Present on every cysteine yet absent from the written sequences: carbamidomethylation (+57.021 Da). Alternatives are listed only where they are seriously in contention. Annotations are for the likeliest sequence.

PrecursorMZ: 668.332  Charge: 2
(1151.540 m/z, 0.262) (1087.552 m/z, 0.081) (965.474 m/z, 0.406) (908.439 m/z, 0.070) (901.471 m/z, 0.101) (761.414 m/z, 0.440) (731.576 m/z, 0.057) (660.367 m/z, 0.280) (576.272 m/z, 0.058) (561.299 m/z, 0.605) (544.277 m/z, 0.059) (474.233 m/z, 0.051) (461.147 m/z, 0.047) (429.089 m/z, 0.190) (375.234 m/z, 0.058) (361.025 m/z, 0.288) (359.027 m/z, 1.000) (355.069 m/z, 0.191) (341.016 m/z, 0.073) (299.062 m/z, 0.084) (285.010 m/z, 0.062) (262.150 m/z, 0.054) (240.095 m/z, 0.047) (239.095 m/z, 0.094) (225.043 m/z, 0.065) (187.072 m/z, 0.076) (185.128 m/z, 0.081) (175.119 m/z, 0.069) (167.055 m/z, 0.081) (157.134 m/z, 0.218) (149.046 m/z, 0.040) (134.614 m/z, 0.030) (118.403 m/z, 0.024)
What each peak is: 175.12 y1+ +R; 262.15 y2+ +S; 375.23 y3+ +L; 561.30 y5+ +GE; 660.37 y6+ +V; 761.41 y7+ +T; 908.44 y8+ +M[+15.9949]; 965.47 y9+ +G; 1151.54 y11+ +GE; 576.27 y11++; 185.13 b2+ +LA; 544.28 y5-NH3+; 901.47 y9-CH4SO+; 474.23 y9-H2O++; 157.13 a2+; 187.07 internal-GE
Leading candidate: LAGEGM[+15.9949]TVGELSR
Reliability: 0.99
Also possible: none close
Molecular formula: C54H94N16O21S
Calculated monoisotopic mass: 1334.6500 Da
Explained intensity: 54%
Neutral mass: 1334.649 Da
Order not shown by the fragments: L1-A2, G3-E4, G9-E10

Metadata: The sample analysed here came from Homo sapiens. The experiment used HCD for fragmentation.